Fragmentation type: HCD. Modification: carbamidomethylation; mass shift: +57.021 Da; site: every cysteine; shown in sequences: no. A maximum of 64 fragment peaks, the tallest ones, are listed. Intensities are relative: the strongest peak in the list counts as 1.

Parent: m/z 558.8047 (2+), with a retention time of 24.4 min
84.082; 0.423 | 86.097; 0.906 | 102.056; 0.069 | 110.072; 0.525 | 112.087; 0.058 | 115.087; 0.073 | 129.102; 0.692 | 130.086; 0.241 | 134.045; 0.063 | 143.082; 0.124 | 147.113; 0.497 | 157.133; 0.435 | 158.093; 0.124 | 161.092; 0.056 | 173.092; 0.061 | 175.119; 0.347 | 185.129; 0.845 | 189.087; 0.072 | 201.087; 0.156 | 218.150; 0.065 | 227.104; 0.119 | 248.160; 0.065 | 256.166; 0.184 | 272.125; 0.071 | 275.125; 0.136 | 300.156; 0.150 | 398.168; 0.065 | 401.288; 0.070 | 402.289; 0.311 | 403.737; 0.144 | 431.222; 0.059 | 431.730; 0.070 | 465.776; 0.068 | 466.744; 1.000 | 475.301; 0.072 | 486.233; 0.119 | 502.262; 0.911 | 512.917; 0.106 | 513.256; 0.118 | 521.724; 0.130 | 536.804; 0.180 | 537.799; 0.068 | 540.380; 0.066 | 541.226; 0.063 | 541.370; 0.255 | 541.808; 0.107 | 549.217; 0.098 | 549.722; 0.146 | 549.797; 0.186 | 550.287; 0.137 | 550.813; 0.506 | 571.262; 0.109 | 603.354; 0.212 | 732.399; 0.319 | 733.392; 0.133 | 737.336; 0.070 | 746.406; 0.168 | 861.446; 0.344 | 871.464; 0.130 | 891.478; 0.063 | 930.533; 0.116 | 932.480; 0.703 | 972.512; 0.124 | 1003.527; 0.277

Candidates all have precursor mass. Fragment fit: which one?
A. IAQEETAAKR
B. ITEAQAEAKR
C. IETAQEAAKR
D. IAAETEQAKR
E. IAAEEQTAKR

E; IAAEEQTAKR. Counting the matched b and y ions gives 7 for A, 3 for B, 3 for C, 10 for D and 12 for E.

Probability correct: 99%
Peak labels: y8^2 466.744 | y9^2 502.262 | Imm-L/I 86.097 | b2 185.129 | y8 932.480 | a2 157.133 | Imm-K-NH3 84.082 | y1 175.119 | y7 861.446 | y6 732.399 | y9 1003.527 | y5 603.354 | precursor-H2O^2 549.797 | b3 256.166 | int AE 201.087 | precursor-NH3^2 550.287 | int AA 143.082 | y1-NH3 158.093 | int AA-CO 115.087 | y4 475.301 | int AAE 272.125 | Imm-E 102.056 | int TA 173.092 | y7^2 431.222 | Imm-R-NH3 112.087